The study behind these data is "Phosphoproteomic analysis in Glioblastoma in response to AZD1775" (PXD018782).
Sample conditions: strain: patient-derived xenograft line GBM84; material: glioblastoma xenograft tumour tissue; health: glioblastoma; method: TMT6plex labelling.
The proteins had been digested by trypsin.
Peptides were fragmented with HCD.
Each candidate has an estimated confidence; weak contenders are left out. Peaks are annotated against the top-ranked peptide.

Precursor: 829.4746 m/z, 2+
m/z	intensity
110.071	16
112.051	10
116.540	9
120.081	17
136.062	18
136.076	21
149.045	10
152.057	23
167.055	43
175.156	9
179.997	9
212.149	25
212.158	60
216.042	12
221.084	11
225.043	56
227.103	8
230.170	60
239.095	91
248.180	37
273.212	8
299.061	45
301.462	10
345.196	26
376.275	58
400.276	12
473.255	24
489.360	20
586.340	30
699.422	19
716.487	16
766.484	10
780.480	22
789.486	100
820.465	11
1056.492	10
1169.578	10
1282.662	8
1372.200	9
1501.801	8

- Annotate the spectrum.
    136.076 immonium Y
  216.042 immonium Y(ph)
  230.170 tag ion
  345.196 b1
  376.275 y1
  473.255 b2
  489.360 y2
  586.340 b3
  699.422 b4
  716.487 y4
  780.480 parent-H3PO4++
  820.465 parent-H2O++
  1056.492 b6
  1169.578 b7
  1282.662 b8

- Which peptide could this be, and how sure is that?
  [+229.1629]-DQLIY[+79.9663]NLLK[+229.1629]
Probability: 99%

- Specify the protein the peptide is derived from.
  L-lactate dehydrogenase A chain (LDHA, P00338), residues 6 to 14.

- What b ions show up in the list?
  b1, b2, b3, b4, b6, b7 and b8.

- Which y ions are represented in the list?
  y1, y2 and y4.